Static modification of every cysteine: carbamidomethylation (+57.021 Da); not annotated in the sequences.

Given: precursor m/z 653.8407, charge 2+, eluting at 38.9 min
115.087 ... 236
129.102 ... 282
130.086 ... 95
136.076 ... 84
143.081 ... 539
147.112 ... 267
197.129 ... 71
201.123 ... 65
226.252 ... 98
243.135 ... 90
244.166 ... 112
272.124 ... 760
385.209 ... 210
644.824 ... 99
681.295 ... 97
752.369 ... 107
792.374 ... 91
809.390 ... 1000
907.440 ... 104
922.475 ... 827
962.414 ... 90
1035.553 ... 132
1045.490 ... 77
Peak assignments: 147.112: y1 | 752.369: y6 | 809.390: y7 | 922.475: y8 | 1035.553: y9 | 143.081: b2 | 272.124: b3 | 385.209: b4 | 129.102: y1-18 | 130.086: y1-17 | 115.087: a2 | 243.135: internal EI | 136.076: imm(Y)
Best hit: AAEILGYNRGDK [high]
Molecular formula: C56H91N17O19
Precursor error: -0.7 ppm
Intensity explained: 84%
Bonds covered: 6 of 11
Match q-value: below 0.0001
Protein match: fumarate hydratase (LOC101265278, A0A3Q7I742)
Position in protein: 145-156
Protein's organism: Solanum lycopersicum
Stretches of unproven order: Y7-D11

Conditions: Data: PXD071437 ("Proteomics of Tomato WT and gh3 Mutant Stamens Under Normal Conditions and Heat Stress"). Species sampled: Solanum lycopersicum. Peptides were produced with trypsin as the protease. Mass spectrometer: Q Exactive.